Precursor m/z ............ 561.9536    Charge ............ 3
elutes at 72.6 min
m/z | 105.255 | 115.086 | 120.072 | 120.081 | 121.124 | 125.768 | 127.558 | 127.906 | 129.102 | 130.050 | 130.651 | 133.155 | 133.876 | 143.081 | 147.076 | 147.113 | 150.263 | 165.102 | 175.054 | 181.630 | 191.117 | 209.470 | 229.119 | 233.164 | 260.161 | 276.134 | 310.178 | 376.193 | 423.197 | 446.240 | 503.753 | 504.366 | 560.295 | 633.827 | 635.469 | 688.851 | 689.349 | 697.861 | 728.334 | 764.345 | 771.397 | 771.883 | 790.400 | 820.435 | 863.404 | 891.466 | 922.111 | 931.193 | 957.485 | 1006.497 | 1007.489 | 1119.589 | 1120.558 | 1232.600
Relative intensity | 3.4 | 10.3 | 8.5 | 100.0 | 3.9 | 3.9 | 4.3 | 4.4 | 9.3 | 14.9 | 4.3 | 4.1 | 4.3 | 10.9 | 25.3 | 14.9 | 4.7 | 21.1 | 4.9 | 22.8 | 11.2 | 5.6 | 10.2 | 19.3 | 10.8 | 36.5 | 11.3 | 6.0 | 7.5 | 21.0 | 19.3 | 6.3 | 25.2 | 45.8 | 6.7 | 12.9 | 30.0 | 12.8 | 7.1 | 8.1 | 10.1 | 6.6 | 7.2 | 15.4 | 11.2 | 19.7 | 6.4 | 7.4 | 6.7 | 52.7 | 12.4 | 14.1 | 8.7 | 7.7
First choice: AAFQFIDAGARPEYK
Estimated probability: 99%
Calculated mass: 1682.8417 Da; Precursor error: -1.6 ppm; Share of listed intensity explained: 65%; Backbone bonds with an ion: 9 of 14; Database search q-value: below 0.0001; Stretches of unproven order: G9-E13
Fragment assignments: 115.086 a2; 120.081 imm F; 129.102 y1-H2O; 143.081 b2; 147.076 y2-NH3²⁺; 147.113 y1; 229.119 internal ID; 276.134 internal FQ; 310.178 y2; 446.240 y8²⁺; 503.753 y9²⁺; 560.295 y10²⁺; 633.827 y11²⁺; 688.851 y12-H2O²⁺; 689.349 y12-NH3²⁺; 697.861 y12²⁺; 771.397 y13²⁺; 820.435 y7; 891.466 y8; 1006.497 y9; 1119.589 y10

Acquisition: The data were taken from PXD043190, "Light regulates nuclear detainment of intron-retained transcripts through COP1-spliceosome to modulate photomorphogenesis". The specimen is from Arabidopsis thaliana. The sample: genotype: DCS1 overexpression (YFP tag); treatment: immunoprecipitation bait DCS1 (YFP tag). Digestion protease: trypsin. The instrument was Orbitrap Fusion, and the fragmentation method was HCD.